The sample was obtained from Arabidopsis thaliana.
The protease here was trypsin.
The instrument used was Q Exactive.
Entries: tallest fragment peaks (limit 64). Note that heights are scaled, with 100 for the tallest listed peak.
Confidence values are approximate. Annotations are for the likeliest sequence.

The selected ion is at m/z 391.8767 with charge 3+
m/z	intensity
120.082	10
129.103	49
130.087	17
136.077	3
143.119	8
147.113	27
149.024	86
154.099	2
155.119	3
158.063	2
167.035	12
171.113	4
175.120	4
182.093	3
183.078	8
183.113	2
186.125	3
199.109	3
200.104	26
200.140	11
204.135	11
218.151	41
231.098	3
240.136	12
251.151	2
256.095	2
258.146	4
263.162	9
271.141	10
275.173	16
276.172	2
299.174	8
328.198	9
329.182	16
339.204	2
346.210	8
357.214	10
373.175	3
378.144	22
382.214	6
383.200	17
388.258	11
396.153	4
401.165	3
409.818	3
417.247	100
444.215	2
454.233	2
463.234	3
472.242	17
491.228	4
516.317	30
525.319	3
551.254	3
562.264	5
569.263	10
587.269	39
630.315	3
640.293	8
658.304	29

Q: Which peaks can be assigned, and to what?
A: 147.11 (y1 +K), 218.15 (y2 +A), 346.21 (y3 +Q), 417.25 (y4 +A), 516.32 (y5 +V), 258.15 (b2 +KE), 357.21 (b3 +V), 472.24 (b4 +D), 587.27 (b5 +D), 658.30 (b6 +A), 129.10 (y1-H2O), 130.09 (y1-NH3), 200.14 (y2-H2O), 328.20 (y3-H2O), 329.18 (y3-NH3), 240.14 (b2-H2O), 339.20 (b3-H2O), 454.23 (b4-H2O), 569.26 (b5-H2O), 640.29 (b6-H2O), 630.32 (a6), 143.12 (int(AV-CO)), 171.11 (int(AV)), 200.10 (int(AQ)), 271.14 (int(AQA)), 299.17 (int(VAQ)), 401.17 (int(VDDA))

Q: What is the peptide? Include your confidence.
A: KEVDDAVAQAK
How sure: 99%
Runners-up: n/a